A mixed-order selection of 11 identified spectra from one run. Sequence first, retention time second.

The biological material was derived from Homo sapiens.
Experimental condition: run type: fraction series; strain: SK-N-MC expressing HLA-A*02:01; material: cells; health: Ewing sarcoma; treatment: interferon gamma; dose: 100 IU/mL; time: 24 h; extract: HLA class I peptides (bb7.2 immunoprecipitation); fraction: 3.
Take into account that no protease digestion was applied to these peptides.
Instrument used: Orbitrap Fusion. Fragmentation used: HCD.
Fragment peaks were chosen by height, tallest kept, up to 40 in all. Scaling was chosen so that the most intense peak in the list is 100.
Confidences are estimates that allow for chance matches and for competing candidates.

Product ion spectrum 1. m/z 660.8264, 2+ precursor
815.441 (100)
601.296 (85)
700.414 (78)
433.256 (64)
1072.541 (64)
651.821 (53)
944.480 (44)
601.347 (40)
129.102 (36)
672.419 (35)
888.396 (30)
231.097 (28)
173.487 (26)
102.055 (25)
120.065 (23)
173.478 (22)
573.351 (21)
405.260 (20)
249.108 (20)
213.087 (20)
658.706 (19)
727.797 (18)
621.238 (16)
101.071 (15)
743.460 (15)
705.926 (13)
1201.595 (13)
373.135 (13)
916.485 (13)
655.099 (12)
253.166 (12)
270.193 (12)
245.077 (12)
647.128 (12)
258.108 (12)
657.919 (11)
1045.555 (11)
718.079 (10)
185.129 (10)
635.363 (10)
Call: RLYPAVDEQET
Confidence: 0.99
Peak identities:
* 120.065 = y1+ +T
* 249.108 = y2+ +E
* 621.238 = y5+ +DEQ
* 888.396 = y8+ +PAV
* 270.193 = b2+ +RL
* 433.256 = b3+ +Y
* 601.347 = b5+ +PA
* 700.414 = b6+ +V
* 815.441 = b7+ +D
* 944.480 = b8+ +E
* 1072.541 = b9+ +Q
* 1201.595 = b10+ +E
* 601.296 = b10++
* 102.055 = y1-H2O+
* 231.097 = y2-H2O+
* 253.166 = b2-NH3+
* 405.260 = a3+
* 573.351 = a5+
* 672.419 = a6+
* 916.485 = a8+
* 651.821 = precursor-H2O++
* 245.077 = int DE
* 258.108 = int EQ
* 373.135 = int DEQ
* 101.071 = Imm-Q
Eluted at 45.2 min

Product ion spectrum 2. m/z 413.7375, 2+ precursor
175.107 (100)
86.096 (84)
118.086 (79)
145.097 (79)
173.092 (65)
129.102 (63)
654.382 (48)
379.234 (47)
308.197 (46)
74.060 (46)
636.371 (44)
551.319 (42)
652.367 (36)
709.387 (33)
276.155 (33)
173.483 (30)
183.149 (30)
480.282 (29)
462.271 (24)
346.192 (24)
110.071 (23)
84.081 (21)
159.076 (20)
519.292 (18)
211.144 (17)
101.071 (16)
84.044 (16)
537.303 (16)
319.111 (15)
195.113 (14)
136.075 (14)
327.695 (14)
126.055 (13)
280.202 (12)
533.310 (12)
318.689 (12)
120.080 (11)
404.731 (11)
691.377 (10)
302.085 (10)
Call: TAPPIATGV
Confidence: 0.99
Peak identities:
* 118.086 = y1+ +V
* 175.107 = y2+ +G
* 276.155 = y3+ +T
* 654.382 = y7+
* 173.092 = b2+ +TA
* 480.282 = b5+ +PPI
* 551.319 = b6+ +A
* 652.367 = b7+ +T
* 709.387 = b8+ +G
* 636.371 = y7-H2O+
* 462.271 = b5-H2O+
* 533.310 = b6-H2O+
* 691.377 = b8-H2O+
* 74.060 = a1+
* 145.097 = a2+
* 404.731 = precursor-H2O++
* 159.076 = int TG
* 183.149 = int PI-CO
* 195.113 = int PP
* 211.144 = int PI
* 308.197 = int PPI
* 379.234 = int APPI
* 537.303 = int PPIATG
* 86.096 = Imm-L/I
Eluted at 54.4 min

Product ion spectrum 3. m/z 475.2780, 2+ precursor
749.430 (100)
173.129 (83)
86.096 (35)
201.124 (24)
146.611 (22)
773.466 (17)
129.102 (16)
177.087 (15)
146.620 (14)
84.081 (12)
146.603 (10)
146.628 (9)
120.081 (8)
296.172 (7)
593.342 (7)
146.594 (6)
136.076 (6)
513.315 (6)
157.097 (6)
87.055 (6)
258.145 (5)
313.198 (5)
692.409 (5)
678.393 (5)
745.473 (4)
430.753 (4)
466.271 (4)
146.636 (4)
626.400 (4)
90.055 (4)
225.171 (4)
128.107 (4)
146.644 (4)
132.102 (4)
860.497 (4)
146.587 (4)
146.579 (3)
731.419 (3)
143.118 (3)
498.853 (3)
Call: SLGVRIFSA
Confidence: 0.99
Peak identities:
* 90.055 = y1+ +A
* 177.087 = y2+ +S
* 593.342 = y5+ +RIF
* 692.409 = y6+ +V
* 749.430 = y7+ +G
* 201.124 = b2+ +SL
* 258.145 = b3+ +G
* 513.315 = b5+ +VR
* 626.400 = b6+ +I
* 773.466 = b7+ +F
* 860.497 = b8+ +S
* 430.753 = b8++
* 731.419 = y7-H2O+
* 173.129 = a2+
* 745.473 = a7+
* 466.271 = precursor-H2O++
* 129.102 = int GV-CO
* 157.097 = int GV
* 313.198 = int GVR
* 86.096 = Imm-L/I
* 120.081 = Imm-F
Eluted at 68.7 min

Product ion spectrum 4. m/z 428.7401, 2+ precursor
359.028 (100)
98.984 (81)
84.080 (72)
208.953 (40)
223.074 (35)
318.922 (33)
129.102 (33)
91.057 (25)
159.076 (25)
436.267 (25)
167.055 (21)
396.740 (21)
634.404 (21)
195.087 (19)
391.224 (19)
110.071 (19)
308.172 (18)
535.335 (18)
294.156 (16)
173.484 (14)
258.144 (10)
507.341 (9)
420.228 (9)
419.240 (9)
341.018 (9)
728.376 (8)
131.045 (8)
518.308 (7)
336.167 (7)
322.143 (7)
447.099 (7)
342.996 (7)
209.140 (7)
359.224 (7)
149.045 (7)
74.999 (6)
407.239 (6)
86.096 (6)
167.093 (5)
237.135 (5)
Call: KLGHVVM(+15.99)G
Confidence: 0.99
Peak identities:
* 223.074 = y2+ +M(+15.99)G
* 322.143 = y3+ +V
* 728.376 = y7+
* 436.267 = b4+
* 535.335 = b5+ +V
* 634.404 = b6+ +V
* 391.224 = b7++ +M(+15.99)
* 159.076 = y2-CH4SO+
* 258.144 = y3-CH4SO+
* 419.240 = b4-NH3+
* 518.308 = b5-NH3+
* 507.341 = a5+
* 396.740 = precursor-CH4SO++
* 420.228 = precursor-NH3++
* 294.156 = int GHV
* 308.172 = int LGH
* 407.239 = int LGHV
* 84.080 = Imm-K-NH3
* 86.096 = Imm-L/I
* 110.071 = Imm-H
Eluted at 23.7 min

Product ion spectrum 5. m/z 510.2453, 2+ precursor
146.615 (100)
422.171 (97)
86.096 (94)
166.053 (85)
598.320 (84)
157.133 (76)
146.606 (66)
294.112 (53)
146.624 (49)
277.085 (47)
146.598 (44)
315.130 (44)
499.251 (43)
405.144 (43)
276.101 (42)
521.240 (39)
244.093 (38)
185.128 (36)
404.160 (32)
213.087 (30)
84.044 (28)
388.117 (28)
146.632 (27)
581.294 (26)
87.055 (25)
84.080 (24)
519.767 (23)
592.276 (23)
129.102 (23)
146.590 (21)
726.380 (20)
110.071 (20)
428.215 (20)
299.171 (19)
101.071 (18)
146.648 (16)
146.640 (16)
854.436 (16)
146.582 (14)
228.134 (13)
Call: ALNEAVQQM(+15.99)
Confidence: 0.99
Peak identities:
* 166.053 = y1+ +M(+15.99)
* 294.112 = y2+ +Q
* 422.171 = y3+ +Q
* 521.240 = y4+ +V
* 592.276 = y5+ +A
* 185.128 = b2+ +AL
* 299.171 = b3+ +N
* 428.215 = b4+ +E
* 499.251 = b5+ +A
* 598.320 = b6+ +V
* 726.380 = b7+ +Q
* 854.436 = b8+ +Q
* 276.101 = y2-H2O+
* 277.085 = y2-NH3+
* 404.160 = y3-H2O+
* 405.144 = y3-NH3+
* 581.294 = b6-NH3+
* 157.133 = a2+
* 228.134 = int LN
* 244.093 = int NE
* 315.130 = int NEA
* 84.044 = Imm-E-H2O
* 86.096 = Imm-L/I
* 87.055 = Imm-N
* 101.071 = Imm-Q
Eluted at 33.4 min

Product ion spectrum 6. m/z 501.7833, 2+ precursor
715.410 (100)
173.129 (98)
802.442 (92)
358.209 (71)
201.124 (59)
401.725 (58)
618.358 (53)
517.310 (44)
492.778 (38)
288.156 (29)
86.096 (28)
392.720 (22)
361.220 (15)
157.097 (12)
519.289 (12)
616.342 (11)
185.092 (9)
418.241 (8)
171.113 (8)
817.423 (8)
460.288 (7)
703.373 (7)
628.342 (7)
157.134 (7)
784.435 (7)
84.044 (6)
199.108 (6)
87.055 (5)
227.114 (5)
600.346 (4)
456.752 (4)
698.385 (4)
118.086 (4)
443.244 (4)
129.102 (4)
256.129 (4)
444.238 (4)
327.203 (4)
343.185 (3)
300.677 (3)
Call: SLSPTGVSRV
Confidence: 0.99
Peak identities:
* 118.086 = y1+ +V
* 361.220 = y3+ +SR
* 460.288 = y4+ +V
* 517.310 = y5+ +G
* 618.358 = y6+ +T
* 715.410 = y7+ +P
* 358.209 = y7++
* 802.442 = y8+ +S
* 401.725 = y8++
* 201.124 = b2+ +SL
* 288.156 = b3+ +S
* 443.244 = b9++
* 600.346 = y6-H2O+
* 300.677 = y6-H2O++
* 698.385 = y7-NH3+
* 784.435 = y8-H2O+
* 392.720 = y8-H2O++
* 173.129 = a2+
* 492.778 = precursor-H2O++
* 129.102 = int GV-CO
* 157.097 = int GV
* 171.113 = int PT-CO
* 185.092 = int SP
* 199.108 = int PT
* 256.129 = int PTG
* 86.096 = Imm-L/I
Eluted at 39.5 min

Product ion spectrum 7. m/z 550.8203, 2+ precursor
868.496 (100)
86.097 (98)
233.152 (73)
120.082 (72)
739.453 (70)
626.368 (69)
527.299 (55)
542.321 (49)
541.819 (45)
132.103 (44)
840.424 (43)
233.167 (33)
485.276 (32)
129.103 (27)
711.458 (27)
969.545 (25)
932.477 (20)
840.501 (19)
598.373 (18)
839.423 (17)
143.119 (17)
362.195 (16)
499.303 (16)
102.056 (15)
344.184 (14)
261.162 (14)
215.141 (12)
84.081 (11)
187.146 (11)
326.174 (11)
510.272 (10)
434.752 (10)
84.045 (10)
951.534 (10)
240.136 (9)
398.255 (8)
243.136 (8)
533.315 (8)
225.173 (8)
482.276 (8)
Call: RLQEVIETL
Confidence: 0.99
Peak identities:
* 132.103 = y1+ +L
* 233.152 = y2+ +T
* 362.195 = y3+ +E
* 398.255 = b3+ +RLQ
* 527.299 = b4+ +E
* 626.368 = b5+ +V
* 739.453 = b6+ +I
* 868.496 = b7+ +E
* 434.752 = b7++
* 969.545 = b8+ +T
* 485.276 = b8++
* 215.141 = y2-H2O+
* 344.184 = y3-H2O+
* 510.272 = b4-NH3+
* 951.534 = b8-H2O+
* 499.303 = a4+
* 598.373 = a5+
* 711.458 = a6+
* 840.501 = a7+
* 541.819 = precursor-H2O++
* 243.136 = int IE
* 84.045 = Imm-E-H2O
* 86.097 = Imm-L/I
* 102.056 = Imm-E
* 542.321 = precursor-H2O++ isotope
Eluted at 68.4 min

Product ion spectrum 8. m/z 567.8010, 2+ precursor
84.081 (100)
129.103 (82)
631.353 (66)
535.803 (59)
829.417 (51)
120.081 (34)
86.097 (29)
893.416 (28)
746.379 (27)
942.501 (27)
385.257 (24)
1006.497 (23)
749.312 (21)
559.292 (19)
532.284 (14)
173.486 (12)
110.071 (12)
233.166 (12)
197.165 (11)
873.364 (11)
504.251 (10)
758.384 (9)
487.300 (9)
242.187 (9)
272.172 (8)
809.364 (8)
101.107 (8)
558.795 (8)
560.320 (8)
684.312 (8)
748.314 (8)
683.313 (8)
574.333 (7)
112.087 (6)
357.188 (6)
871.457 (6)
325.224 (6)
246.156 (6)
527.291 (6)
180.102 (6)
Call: KLM(+15.99)DGSLQRA
Confidence: 0.99
Peak identities:
* 246.156 = y2+ +RA
* 487.300 = y4+ +LQ
* 574.333 = y5+ +S
* 631.353 = y6+ +G
* 746.379 = y7+ +D
* 893.416 = y8+ +M(+15.99)
* 1006.497 = y9+ +L
* 242.187 = b2+ +KL
* 504.251 = b4+ +M(+15.99)D
* 357.188 = y3-NH3+
* 829.417 = y8-CH4SO+
* 942.501 = y9-CH4SO+
* 325.224 = b3-CH4SO+
* 101.107 = a1+
* 535.803 = precursor-CH4SO++
* 558.795 = precursor-H2O++
* 559.292 = precursor-NH3++
* 84.081 = Imm-K-NH3
* 86.097 = Imm-L/I
* 112.087 = Imm-R-NH3
Eluted at 24.6 min

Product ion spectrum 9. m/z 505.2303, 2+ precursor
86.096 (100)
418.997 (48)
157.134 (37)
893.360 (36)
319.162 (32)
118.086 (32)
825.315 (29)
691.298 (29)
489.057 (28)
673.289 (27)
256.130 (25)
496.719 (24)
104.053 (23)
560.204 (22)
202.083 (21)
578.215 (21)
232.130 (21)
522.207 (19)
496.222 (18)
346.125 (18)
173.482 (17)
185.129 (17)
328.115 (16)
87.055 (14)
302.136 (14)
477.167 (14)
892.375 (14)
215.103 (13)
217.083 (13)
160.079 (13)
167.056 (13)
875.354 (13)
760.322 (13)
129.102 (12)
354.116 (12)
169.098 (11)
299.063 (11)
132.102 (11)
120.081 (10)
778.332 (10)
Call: MTDETISNV
Confidence: 0.99
Peak identities:
* 118.086 = y1+ +V
* 232.130 = y2+ +N
* 319.162 = y3+ +S
* 477.167 = b4+
* 578.215 = b5+ +T
* 691.298 = b6+ +I
* 778.332 = b7+ +S
* 892.375 = b8+ +N
* 215.103 = y2-NH3+
* 302.136 = y3-NH3+
* 560.204 = b5-H2O+
* 673.289 = b6-H2O+
* 760.322 = b7-H2O+
* 875.354 = b8-NH3+
* 496.222 = precursor-H2O++
* 496.719 = precursor-NH3++
* 202.083 = int SN
* 217.083 = int TD
* 328.115 = int TDE-H2O
* 346.125 = int TDE
* 86.096 = Imm-L/I
* 87.055 = Imm-N
* 104.053 = Imm-M
Eluted at 50.3 min

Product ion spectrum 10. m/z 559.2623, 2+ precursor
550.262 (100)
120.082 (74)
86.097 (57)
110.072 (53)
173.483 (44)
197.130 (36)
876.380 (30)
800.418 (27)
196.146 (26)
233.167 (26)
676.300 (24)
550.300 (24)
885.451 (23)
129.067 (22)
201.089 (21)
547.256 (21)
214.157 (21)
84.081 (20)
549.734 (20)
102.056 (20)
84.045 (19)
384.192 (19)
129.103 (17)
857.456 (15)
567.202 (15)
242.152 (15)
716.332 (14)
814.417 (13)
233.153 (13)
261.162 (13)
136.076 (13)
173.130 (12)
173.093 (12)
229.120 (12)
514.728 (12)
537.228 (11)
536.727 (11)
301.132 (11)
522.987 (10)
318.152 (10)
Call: QIAEEYHEV
Confidence: 0.99
Peak identities:
* 384.192 = y3+ +HEV
* 547.256 = y4+ +Y
* 676.300 = y5+ +E
* 876.380 = y7+ +AE
* 242.152 = b2+ +QI
* 229.120 = y2-H2O+
* 716.332 = b6-H2O+
* 214.157 = a2+
* 550.262 = precursor-H2O++
* 84.045 = Imm-E-H2O
* 86.097 = Imm-L/I
* 102.056 = Imm-E
* 110.072 = Imm-H
* 136.076 = Imm-Y
Eluted at 38.3 min

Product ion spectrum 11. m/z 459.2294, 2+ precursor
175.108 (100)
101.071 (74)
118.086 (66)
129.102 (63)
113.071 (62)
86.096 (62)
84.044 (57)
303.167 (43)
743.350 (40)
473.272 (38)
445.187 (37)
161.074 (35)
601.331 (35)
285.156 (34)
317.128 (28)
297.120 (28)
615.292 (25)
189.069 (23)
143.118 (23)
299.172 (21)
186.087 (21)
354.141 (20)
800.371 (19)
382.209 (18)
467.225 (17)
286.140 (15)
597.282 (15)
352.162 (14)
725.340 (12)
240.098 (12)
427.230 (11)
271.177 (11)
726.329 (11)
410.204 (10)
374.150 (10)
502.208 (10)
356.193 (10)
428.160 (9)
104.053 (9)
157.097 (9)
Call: GMQGAGIQGV
Confidence: 0.99
Peak identities:
* 118.086 = y1+ +V
* 175.108 = y2+ +G
* 303.167 = y3+ +Q
* 473.272 = y5+ +GI
* 601.331 = y7+ +GA
* 189.069 = b2+ +GM
* 317.128 = b3+ +Q
* 374.150 = b4+ +G
* 445.187 = b5+ +A
* 502.208 = b6+ +G
* 615.292 = b7+ +I
* 743.350 = b8+ +Q
* 800.371 = b9+ +G
* 157.097 = y2-H2O+
* 285.156 = y3-H2O+
* 286.140 = y3-NH3+
* 428.160 = b5-NH3+
* 597.282 = b7-H2O+
* 725.340 = b8-H2O+
* 726.329 = b8-NH3+
* 161.074 = a2+
* 186.087 = int QG
* 299.172 = int GIQ
* 356.193 = int GIQG
* 84.044 = Imm-Q-NH3
* 86.096 = Imm-L/I
* 101.071 = Imm-Q
* 104.053 = Imm-M
Eluted at 51.7 min